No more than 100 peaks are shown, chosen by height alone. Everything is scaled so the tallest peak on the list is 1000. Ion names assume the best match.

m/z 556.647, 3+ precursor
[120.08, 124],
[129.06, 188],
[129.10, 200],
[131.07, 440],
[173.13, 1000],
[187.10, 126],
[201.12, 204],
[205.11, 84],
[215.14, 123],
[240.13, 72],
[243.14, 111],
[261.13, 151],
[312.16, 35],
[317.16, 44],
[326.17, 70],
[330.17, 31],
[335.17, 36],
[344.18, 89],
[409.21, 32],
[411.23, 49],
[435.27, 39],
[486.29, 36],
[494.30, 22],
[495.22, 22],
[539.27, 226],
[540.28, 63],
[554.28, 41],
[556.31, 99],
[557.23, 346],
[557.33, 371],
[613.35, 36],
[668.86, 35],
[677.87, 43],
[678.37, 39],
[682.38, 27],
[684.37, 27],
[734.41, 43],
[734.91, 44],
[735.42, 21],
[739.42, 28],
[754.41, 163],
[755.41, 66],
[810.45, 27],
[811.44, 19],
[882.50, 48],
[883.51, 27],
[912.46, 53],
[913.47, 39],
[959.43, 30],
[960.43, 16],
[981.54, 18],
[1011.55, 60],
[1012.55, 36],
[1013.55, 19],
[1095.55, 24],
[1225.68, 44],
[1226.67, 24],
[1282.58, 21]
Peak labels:
ion	m/z
y(4)	494.30
y(6)	754.41
y(7)	882.50
y(8)	1011.55
y(10)	1225.68
y(10) 2+	613.35
y(11) 2+	677.87
y(12) 2+	734.41
b(2)	201.12
y(1)-H2O	129.10
y(11)-H2O 2+	668.86
a(2)	173.13
TI internal	215.14
IE internal	243.14
IET-H2O internal	326.17
IET internal	344.18
PYSF internal	495.22
Imm-F	120.08
y(11) 2+ M+1	678.37
y(12) 2+ M+1	734.91
y(12) 2+ M+2	735.42
y(6) M+1	755.41
y(7) M+1	883.51
y(8) M+1	1012.55
y(8) M+2	1013.55
Possible sequences:
1. SIIETIEKPYSFIK (prob. 99%)
Formula: C79H126N16O23
Calculated mass: 1666.9182 Da
Bond coverage: 7 of 13
Protein: Protein transport protein SEC22 (PF3D7_0320100, O97323)
Position in protein: 106-119
Neutral mass: 1666.919 Da

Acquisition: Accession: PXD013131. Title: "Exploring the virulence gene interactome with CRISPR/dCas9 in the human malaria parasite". Species: Plasmodium falciparum 3D7. The sample: strain: 3D7. Proteins were proteolysed with trypsin. Acquired on Q Exactive HF-X with HCD.